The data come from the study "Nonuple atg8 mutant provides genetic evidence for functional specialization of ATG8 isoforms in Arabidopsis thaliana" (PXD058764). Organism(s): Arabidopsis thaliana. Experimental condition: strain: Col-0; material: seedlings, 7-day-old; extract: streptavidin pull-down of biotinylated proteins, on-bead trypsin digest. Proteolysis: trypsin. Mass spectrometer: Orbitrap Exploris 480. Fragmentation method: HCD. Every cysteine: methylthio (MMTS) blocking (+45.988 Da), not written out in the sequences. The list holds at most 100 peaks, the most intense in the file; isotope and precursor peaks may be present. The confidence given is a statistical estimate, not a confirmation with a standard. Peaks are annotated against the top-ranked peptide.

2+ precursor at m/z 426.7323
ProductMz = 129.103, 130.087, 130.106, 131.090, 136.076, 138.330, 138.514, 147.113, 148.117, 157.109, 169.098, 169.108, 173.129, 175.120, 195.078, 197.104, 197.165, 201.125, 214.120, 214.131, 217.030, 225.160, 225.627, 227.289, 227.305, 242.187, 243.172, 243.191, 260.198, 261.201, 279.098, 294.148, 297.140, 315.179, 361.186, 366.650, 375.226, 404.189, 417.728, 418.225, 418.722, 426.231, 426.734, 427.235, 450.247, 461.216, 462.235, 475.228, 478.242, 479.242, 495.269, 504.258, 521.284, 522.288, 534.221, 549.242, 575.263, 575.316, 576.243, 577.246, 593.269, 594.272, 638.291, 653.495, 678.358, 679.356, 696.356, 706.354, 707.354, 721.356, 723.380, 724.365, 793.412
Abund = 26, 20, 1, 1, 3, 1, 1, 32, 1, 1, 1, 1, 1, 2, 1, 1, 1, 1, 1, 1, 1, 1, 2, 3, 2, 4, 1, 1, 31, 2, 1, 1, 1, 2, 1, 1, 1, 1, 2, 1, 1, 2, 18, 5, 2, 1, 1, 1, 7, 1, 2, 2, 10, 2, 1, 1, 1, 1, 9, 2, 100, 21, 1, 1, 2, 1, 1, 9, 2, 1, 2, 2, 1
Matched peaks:
mz,ion
593.27,b5+
147.11,y1+
260.20,y2+
129.10,y1-H2O+
594.27,b5+ isotope
130.09,y1-NH3+
426.73,precursor++
576.24,b5-NH3+
706.35,b6+
478.24,b4+
427.24,precursor++ isotope
242.19,y2-H2O+
136.08,imm(Y)
707.35,b6+ isotope
678.36,a6+
315.18,b3+
417.73,precursor-H2O++
261.20,y2+ isotope
450.25,a4+
577.25,b5-NH3+ isotope
130.11,y1-H2O+ isotope
243.17,y2-NH3+
148.12,y1+ isotope
575.26,b5-H2O+
461.22,b4-NH3+
479.24,b4+ isotope
131.09,y1-NH3+ isotope
197.10,b2-NH3+
696.36,y6+
375.23,y3+
297.14,b5++
214.13,b2+
279.10,internal-YD
679.36,a6+ isotope
243.19,y2-H2O+ isotope
What it could be:
  RGTYDLK (near certain)
Formula: C37H61N11O12 | Intensity explained: 86% | Bonds covered: 6 of 6 | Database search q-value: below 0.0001 | Residues whose order the peaks leave open: none